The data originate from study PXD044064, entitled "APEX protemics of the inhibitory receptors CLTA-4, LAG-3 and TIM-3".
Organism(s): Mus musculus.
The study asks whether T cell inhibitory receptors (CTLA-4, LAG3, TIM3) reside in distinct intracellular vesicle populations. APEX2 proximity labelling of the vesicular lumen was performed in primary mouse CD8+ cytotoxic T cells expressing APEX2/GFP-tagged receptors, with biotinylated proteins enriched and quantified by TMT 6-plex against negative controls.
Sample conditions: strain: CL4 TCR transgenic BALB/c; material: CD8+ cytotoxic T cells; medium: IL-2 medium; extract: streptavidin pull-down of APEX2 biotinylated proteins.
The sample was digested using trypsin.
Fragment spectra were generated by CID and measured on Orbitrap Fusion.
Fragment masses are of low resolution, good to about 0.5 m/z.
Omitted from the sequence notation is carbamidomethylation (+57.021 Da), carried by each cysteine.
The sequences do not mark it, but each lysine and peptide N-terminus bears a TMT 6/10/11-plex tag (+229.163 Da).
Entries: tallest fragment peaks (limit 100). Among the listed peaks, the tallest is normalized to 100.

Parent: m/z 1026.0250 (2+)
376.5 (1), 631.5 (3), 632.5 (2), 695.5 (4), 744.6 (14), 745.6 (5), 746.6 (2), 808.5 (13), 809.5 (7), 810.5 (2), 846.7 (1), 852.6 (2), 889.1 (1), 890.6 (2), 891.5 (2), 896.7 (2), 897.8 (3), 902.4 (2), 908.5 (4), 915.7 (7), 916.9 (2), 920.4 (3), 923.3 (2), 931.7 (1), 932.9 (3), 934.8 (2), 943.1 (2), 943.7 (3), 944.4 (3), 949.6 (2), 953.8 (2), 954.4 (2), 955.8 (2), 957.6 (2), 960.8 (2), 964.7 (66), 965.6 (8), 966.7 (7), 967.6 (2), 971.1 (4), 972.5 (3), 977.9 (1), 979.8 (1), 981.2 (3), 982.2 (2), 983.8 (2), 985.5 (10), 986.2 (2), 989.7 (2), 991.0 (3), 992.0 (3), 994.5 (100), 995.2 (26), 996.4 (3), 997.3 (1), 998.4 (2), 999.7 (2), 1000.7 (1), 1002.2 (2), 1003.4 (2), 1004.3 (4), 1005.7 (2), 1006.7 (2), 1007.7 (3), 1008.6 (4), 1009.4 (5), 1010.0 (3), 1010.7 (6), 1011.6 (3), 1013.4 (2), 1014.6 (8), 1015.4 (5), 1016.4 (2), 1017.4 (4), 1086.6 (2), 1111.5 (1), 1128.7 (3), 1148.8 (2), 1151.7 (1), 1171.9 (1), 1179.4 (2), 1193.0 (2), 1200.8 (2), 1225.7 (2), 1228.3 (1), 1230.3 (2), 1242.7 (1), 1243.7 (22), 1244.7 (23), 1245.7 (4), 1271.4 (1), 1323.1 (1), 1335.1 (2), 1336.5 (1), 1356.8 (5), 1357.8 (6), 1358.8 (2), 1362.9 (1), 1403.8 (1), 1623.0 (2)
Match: SLGTTYIYDIPEM[Oxidation]FR, toss-up
Measured neutral mass: 2050.035 Da
Interpreted peaks: 695.5 (y5), 808.5 (y6), 809.5 (y6 iso1), 965.6 (b7), 1128.7 (b8), 1243.7 (b9), 1356.8 (b10)